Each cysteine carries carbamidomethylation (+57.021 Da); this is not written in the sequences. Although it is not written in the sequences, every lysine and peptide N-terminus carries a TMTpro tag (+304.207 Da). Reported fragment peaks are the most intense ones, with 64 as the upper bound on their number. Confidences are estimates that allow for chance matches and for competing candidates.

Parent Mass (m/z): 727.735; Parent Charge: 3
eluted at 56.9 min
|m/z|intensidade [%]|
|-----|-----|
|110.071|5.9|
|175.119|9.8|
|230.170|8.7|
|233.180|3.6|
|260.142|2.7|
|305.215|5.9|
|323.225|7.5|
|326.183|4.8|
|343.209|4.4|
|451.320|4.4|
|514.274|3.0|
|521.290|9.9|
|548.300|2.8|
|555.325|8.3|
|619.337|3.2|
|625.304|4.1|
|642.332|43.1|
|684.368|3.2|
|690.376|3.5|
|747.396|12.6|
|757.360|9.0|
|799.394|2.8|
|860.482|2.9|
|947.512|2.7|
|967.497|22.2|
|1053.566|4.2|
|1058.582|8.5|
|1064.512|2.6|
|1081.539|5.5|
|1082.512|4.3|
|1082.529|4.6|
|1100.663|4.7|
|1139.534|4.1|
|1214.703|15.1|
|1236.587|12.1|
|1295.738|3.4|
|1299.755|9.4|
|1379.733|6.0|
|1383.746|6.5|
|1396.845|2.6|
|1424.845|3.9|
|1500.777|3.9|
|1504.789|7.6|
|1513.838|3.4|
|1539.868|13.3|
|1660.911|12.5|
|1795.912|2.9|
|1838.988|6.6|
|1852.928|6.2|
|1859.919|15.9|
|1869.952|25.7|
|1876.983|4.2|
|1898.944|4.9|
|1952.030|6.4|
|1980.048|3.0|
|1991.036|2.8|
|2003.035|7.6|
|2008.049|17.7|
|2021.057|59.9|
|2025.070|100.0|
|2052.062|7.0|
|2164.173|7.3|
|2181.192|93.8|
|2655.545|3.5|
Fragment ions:
precursor: 2181.19
y6: 642.33
y9: 967.50
b5: 1214.70
b8: 1539.87
y12: 1660.91
b2: 521.29
y1: 175.12
y7: 757.36
b11: 1838.99
whole tag: 305.22
y10: 1081.54
y3-NH3: 326.18
b4: 1100.66
y3: 343.21
y6-NH3: 625.30
b7: 1424.85
y11: 1513.84
y5: 514.27
y10-NH3: 1064.51
a7: 1396.85
Candidate sequences: {"TDFKNPIDQGNPAR": "firm"}
Mods: only the fixed ones | Calculated monoisotopic mass: 2180.1835 Da | Protein match: Protein cornichon homolog 2 (Cnih2, Q5BJU5) | Observed mass: 2180.183 Da

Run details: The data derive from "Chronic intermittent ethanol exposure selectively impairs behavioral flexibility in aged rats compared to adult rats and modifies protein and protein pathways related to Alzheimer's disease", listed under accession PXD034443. This one is from Rattus norvegicus. Sample details: material: hippocampus; time: young adult (8 weeks old at start); tmt mix: ethanol gavage and water gavage rats; fraction: 6. The proteins underwent trypsin digestion. Which instrument? Q Exactive HF.